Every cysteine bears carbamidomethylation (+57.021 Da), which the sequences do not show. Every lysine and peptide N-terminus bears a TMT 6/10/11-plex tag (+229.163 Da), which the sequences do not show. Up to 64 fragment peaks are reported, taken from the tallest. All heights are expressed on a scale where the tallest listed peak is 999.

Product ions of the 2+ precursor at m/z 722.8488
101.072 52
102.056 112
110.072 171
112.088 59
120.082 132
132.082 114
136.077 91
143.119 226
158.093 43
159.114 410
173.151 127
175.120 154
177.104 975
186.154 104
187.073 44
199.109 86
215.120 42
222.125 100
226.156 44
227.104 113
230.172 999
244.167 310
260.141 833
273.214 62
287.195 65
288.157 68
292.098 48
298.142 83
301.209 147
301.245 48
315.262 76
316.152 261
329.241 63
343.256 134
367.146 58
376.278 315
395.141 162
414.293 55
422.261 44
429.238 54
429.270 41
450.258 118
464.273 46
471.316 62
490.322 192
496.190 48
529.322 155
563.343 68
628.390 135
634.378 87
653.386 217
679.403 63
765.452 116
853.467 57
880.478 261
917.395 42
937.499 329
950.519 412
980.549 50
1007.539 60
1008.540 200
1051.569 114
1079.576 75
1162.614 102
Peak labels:
343.26,b1+ +I
529.32,b3+ +GE
628.39,b4+ +V
765.45,b5+ +H
880.48,b6+ +D
937.50,b7+ +G
1008.54,b8+ +A
1079.58,b9+ +A
1162.61,b10-H2O+
315.26,a1+
980.55,a8+
102.06,immonium E
110.07,immonium H
230.17,cleaved tag
Match: IGEVHDGAATMD (moderate) / LGEVHDGAATMD (very low)
Mass alone cannot separate the I and L versions.

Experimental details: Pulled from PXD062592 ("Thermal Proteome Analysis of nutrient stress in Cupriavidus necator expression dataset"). Organism: Cupriavidus necator H16. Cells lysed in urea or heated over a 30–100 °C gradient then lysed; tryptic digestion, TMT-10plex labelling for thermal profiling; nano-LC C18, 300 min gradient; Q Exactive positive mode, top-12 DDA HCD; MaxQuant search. Recorded for this sample: strain: H16; material: cells. Digestion protease: trypsin. For these measurements the instrument was Q Exactive. Fragments with a clear isotope pattern were recalculated as singly charged ions.